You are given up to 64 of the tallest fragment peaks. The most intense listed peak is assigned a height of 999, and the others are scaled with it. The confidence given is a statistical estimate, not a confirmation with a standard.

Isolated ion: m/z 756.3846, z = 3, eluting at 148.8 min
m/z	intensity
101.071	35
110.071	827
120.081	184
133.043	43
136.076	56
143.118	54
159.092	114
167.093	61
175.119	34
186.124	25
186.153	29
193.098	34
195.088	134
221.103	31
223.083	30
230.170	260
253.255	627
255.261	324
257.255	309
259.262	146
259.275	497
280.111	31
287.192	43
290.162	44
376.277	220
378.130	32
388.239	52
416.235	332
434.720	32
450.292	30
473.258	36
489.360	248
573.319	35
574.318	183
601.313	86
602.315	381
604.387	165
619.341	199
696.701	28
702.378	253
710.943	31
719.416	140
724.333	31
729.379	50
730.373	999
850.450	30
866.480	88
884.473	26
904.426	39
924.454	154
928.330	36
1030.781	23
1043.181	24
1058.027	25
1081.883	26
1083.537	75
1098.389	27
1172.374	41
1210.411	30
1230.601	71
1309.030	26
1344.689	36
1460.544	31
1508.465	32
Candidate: (tmt)-GEWQHGLFGC(cam)FDDLK(tmt)
Confidence: 0.50
Alternatives: (tmt)-GEWQHGLFGC(cam)FDDIK(tmt) (0.50)
Mass alone cannot separate the I and L versions.
Assignments, assuming the first: 376.277 (y1), 489.360 (y2), 604.387 (y3), 719.416 (y4), 866.480 (y5), 1083.537 (y7), 1230.601 (y8), 287.192 (b1), 416.235 (b2), 602.315 (b3), 730.373 (b4), 924.454 (b6), 388.239 (a2), 574.318 (a3), 702.378 (a4), 167.093 (internal HG-CO), 195.088 (internal HG), 378.130 (internal FDD), 101.071 (imm. Q), 110.071 (imm. H), 120.081 (imm. F), 133.043 (imm. C(cam)), 159.092 (imm. W), 230.170 (cleaved tag)

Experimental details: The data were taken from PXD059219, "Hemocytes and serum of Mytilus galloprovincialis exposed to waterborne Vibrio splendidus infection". Taxonomy: Mytilus galloprovincialis. Conditions of this sample: run type: fraction series; material: hemocytes; tmt mix: 5 control and 5 Vibrio splendidus infected pools; fraction: high pH fraction 6. Digested with trypsin. Mass spectrometer used: LTQ Orbitrap Elite.